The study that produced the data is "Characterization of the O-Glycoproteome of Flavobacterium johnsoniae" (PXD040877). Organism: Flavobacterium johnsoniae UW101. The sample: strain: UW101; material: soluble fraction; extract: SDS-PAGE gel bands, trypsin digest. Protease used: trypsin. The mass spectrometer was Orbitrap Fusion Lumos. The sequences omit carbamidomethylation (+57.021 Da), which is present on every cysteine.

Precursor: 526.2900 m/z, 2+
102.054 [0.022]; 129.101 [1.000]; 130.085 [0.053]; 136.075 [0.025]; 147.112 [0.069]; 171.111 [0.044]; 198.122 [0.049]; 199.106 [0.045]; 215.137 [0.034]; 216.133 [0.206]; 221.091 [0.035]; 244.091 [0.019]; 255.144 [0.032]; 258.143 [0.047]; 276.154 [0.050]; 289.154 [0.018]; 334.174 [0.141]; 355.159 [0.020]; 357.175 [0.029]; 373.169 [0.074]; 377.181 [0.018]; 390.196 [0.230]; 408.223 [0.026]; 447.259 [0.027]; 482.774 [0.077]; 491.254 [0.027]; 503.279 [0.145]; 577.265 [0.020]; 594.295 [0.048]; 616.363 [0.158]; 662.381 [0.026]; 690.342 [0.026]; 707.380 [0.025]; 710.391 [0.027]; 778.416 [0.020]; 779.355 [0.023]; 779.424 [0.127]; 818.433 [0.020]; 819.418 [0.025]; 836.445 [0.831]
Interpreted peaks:
y1 +K: 147.112
y2 +E: 276.154
y3 +N: 390.196
y4 +I: 503.279
y5 +L: 616.363
y6 +Y: 779.424
y7 +G: 836.445
y8(2+) +K: 482.774
b2 +SK: 216.133
b6: 662.381
y1-H2O: 129.101
y1-NH3: 130.085
y2-H2O: 258.143
y3-NH3: 373.169
y7-H2O: 818.433
y7-NH3: 819.418
b2-H2O: 198.122
b2-NH3: 199.106
b3-H2O: 255.144
GY internal: 221.091
NE internal: 244.091
GYL internal: 334.174
INE internal: 357.175
GYLI internal: 447.259
imm. E: 102.054
imm. Y: 136.075
Sequences that fit: {"SKGYLINEK": "99%"}
Precursor mass error: -5.2 ppm | Intensity explained: 90% | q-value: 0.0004 | From protein: Glutathione hydrolase proenzyme (Fjoh_4506, A5FBB1) | Protein positions: 518-526